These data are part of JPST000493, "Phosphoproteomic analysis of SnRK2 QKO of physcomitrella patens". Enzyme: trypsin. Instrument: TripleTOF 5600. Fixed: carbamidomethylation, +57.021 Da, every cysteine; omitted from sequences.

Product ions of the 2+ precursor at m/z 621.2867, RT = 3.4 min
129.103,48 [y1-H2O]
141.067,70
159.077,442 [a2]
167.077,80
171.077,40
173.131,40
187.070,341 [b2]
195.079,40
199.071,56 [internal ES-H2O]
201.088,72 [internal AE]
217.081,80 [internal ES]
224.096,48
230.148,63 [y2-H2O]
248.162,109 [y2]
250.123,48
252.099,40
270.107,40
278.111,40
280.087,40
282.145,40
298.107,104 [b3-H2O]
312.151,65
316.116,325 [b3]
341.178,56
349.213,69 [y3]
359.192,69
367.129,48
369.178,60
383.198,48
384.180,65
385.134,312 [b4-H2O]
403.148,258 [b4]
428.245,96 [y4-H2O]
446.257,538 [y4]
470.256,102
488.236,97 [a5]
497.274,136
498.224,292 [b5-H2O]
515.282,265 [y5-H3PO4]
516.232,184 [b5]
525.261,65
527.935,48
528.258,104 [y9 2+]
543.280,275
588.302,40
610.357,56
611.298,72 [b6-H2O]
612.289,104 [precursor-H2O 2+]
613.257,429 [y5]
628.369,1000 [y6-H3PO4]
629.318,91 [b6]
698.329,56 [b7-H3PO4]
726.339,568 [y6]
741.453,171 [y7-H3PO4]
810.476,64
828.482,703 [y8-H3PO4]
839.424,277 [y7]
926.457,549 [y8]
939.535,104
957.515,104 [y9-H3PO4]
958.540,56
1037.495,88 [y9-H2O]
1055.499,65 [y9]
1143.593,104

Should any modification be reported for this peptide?
Yes. Modification list: phosphorylation on S7.

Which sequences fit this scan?
DAESILS(ph)PTTK (confidence 0.95)

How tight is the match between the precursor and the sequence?
A theoretical m/z of 621.2867 puts the error at 0.0 ppm.

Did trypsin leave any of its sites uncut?
No site was missed.